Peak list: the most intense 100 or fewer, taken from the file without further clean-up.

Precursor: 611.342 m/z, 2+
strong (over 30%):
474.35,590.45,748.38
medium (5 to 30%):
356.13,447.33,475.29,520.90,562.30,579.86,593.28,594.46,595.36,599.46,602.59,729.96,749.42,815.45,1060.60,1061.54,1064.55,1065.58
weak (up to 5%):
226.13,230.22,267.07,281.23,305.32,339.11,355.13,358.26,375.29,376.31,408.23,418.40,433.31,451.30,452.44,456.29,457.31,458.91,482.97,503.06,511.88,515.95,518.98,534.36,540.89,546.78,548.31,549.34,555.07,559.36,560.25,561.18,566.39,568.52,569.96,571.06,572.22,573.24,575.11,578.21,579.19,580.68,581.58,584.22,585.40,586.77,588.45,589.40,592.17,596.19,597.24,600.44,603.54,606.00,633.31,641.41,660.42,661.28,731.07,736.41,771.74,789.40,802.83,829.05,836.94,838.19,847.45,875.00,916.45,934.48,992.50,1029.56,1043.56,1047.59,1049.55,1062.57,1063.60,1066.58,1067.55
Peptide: (+304.21)-QEADVSIR
Match confidence: very high
Next best: none close
Molecular formula: C45[13C]7H89N13[15N]2O18; Matched intensity: 26%; Bonds covered: 6 of 7; Observed mass: 1220.669 Da; Stretches of unproven order: I7-R8
Explained peaks: [(375.29, "y3"), (433.31, "b1"), (474.35, "y4"), (475.29, "y4 iso1"), (562.30, "b2"), (589.40, "y5"), (602.59, "parent-18(2+)"), (660.42, "y6"), (661.28, "y6 iso1"), (748.38, "b4"), (749.42, "b4 iso1"), (847.45, "b5"), (934.48, "b6")]

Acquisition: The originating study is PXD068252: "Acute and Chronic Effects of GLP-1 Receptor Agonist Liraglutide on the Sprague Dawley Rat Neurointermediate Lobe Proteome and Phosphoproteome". The specimen is from Rattus norvegicus. Sample conditions: material: neurointermediate lobe of pituitary; strain: Sprague Dawley; fraction: 12. Digestion enzyme: trypsin. Precursors were fragmented using CID; instrument: Orbitrap Fusion Lumos. Fragment masses are of low resolution, good to about 0.5 m/z.